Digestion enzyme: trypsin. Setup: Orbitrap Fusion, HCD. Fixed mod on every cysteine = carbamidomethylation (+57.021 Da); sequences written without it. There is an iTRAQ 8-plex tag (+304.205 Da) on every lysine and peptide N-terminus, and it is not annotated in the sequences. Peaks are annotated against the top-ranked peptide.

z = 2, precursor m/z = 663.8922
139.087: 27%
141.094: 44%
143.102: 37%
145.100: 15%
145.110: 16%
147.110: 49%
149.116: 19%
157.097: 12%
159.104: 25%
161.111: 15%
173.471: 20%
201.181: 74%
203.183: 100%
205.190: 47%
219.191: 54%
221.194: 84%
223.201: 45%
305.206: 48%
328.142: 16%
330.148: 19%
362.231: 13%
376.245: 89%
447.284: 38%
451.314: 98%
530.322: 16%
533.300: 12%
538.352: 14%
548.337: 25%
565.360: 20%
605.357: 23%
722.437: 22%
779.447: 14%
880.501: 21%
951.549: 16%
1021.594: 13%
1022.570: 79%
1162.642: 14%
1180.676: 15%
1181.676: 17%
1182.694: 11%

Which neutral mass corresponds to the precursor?
It comes to 1325.770 Da, via (m/z − 1.00728) × 2.

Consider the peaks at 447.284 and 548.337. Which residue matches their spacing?
The difference is 101.053, which corresponds to threonine (T), residue mass 101.048.

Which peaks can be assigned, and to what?
b1+ = 376.245, b2+ = 447.284, y1+ = 451.314, b3-H2O+ = 530.322, y2+ = 538.352, b3+ = 548.337, b4+ = 605.357, y4+ = 722.437, y5+ = 779.447, y6+ = 880.501, y7+ = 951.549

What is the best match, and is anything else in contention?
AATGPSSK
Probability: 99%

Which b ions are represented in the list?
b1, b2, b3 and b4.

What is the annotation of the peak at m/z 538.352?
The ion y2+ gives the peak at m/z 538.352; it corresponds to the last 2 residues (SK), charge 1+.

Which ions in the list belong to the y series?
y1, y2, y4, y5, y6 and y7.

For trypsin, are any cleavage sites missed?
Zero.